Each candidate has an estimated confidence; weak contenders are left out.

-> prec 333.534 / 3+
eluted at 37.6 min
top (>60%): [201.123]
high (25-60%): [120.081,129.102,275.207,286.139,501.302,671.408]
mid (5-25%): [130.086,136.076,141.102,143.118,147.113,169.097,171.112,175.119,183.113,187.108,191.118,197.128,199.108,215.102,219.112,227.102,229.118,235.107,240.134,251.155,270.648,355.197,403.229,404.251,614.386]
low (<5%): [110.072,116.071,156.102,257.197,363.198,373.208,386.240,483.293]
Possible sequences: {"VDLGLPEKK": "confident"}
Modifications: none
Molecular formula: C45H79N11O14
Theoretical neutral mass: 997.5808 Da
Cleavages seen: 7 of 8
Organism: Homo sapiens
Precursor neutral mass: 997.580 Da
Order not shown by the fragments: V1-D2
Annotation:
501.302,y4+
671.408,y6+
129.102,y1-H2O+
286.139,internal-DLG
275.207,y2+
355.197,internal-PEK
147.113,y1+
187.108,a2+
215.102,b2+
130.086,y1-NH3+
251.155,y4++
404.251,y3+
614.386,y5+
257.197,y2-H2O+
483.293,y4-H2O+
386.240,y3-H2O+

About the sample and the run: Organism(s): Homo sapiens. Proteolysis was carried out with trypsin. Which fragmentation method? HCD.